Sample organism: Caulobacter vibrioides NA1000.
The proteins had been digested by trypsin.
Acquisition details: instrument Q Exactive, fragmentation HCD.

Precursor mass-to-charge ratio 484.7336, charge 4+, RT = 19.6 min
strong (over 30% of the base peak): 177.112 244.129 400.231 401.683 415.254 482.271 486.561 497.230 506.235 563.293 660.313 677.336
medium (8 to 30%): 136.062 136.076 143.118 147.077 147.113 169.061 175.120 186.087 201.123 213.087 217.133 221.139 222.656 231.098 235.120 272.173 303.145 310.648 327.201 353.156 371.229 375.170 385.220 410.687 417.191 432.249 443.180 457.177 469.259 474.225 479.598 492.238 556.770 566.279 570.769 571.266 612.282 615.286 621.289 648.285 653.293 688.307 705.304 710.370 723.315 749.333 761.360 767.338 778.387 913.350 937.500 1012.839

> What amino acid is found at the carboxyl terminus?
Q, that is, glutamine.

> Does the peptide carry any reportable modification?
No modifications to list.

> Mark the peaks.
* 147.077 = y1 +Q
* 244.129 = y2 +P
* 400.231 = y3 +R
* 563.293 = y4 +Y
* 677.336 = y5 +N
* 778.387 = y6 +T
* 767.338 = b7
* 506.235 = b9^2+ +PF
* 660.313 = y5-NH3
* 761.360 = y6-NH3
* 648.285 = b6-H2O
* 749.333 = b7-H2O
* 375.170 = b7-H2O^2+
* 497.230 = b9-H2O^2+
* 570.769 = b10-H2O^2+
* 621.289 = b11-H2O^2+
* 231.098 = a2
* 136.076 = Y immonium
* 571.266 = b10-H2O^2+ isotope

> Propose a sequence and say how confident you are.
* EEGGRHTPFFTNYRPQ [99%]